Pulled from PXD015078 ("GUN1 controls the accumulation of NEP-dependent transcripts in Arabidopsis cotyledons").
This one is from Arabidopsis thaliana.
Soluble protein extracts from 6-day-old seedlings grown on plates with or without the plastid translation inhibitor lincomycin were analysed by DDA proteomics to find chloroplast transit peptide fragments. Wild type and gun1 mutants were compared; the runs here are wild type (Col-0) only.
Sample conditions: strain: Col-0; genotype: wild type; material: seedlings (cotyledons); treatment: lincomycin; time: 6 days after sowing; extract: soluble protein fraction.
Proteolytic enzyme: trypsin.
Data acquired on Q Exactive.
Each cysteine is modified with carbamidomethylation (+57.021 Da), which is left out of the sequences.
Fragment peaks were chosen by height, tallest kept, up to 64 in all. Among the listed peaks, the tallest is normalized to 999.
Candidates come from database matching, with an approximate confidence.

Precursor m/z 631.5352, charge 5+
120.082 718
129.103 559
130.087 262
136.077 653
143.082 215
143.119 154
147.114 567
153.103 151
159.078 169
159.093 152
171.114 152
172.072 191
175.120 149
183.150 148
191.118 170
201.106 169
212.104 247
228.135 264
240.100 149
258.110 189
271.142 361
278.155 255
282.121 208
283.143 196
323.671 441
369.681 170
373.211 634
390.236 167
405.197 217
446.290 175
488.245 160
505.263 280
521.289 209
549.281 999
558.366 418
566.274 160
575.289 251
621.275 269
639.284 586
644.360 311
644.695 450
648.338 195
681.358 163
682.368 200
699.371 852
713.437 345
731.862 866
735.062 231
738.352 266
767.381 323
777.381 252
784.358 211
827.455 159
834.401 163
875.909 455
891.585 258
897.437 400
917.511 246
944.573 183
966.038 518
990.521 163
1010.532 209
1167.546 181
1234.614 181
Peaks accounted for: immonium F (120.082); y1-H2O (129.103); y1-NH3 (130.087); immonium Y (136.077); y1 (147.114); int ANP (283.143); y4-NH3 (373.211); y4 (390.236); y5 (505.263); b6-CH4SO (575.289); b6-H2O (621.275); b6 (639.284); y17³⁺ (644.360); y17³⁺ isotope (644.695); y7-H2O (681.358); y18³⁺ (682.368); y7 (699.371); y20³⁺ (735.062); b7 (738.352); y8 (827.455); y16²⁺ (917.511); y17²⁺ (966.038); y9 (990.521)
Candidates:
#1 M[Oxidation]GSYLAVAAASANPPHFIHLVYKPPN[Deamidated]GSVK - good
Monoisotopic mass: 3152.6117 Da; Precursor error: +8.8 ppm; Intensity explained: 45%; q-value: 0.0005; Residues the ladder does not order: M1-A6, S11-A12, P15-V21, G27-V29